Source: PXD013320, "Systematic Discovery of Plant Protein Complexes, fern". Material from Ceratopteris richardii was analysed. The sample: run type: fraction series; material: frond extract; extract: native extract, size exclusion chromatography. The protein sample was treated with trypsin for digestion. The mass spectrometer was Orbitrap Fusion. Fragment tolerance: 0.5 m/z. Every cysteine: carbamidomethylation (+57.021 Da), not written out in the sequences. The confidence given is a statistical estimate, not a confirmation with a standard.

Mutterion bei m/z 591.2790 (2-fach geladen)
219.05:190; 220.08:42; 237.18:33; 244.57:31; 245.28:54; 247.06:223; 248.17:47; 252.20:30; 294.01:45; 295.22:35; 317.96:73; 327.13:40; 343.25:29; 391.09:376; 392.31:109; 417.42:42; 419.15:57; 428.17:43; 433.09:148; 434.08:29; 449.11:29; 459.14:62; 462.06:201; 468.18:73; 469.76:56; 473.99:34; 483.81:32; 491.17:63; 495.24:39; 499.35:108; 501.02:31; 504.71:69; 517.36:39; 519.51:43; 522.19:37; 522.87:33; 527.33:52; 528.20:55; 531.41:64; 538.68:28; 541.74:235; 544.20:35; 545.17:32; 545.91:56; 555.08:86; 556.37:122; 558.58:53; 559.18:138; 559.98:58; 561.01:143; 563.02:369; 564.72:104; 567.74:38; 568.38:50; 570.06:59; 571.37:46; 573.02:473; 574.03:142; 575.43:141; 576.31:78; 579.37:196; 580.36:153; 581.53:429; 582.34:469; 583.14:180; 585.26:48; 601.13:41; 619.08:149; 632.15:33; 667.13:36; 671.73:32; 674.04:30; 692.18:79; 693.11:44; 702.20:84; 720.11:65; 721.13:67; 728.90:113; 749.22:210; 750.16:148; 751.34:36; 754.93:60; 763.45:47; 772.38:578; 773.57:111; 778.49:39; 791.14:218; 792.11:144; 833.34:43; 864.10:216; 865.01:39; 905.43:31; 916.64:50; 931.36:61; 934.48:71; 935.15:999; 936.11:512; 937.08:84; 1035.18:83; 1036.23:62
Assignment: VFADGETAPM[Oxidation]K
Confidence in the match: near certain
Formula: C51H80N12O18S | Theoretical neutral mass: 1180.5434 Da | Precursor mass error: +0.0 ppm | Matched intensity: 46% | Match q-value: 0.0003 | Observed mass: 1180.543 Da
Peaks accounted for: 219.05 = a2; 247.06 = b2; 294.01 = y2; 317.96 = b3; 391.09 = y3; 433.09 = b4; 434.08 = b4 iso1; 462.06 = y4; 541.74 = y10++; 563.02 = y5; 582.34 = precursor-H2O++; 601.13 = b6-H2O; 619.08 = b6; 702.20 = b7-H2O; 720.11 = b7; 749.22 = y7; 791.14 = b8; 792.11 = b8 iso1; 864.10 = y8; 865.01 = y8 iso1; 935.15 = y9; 936.11 = y9 iso1; 1035.18 = b10; 1036.23 = b10 iso1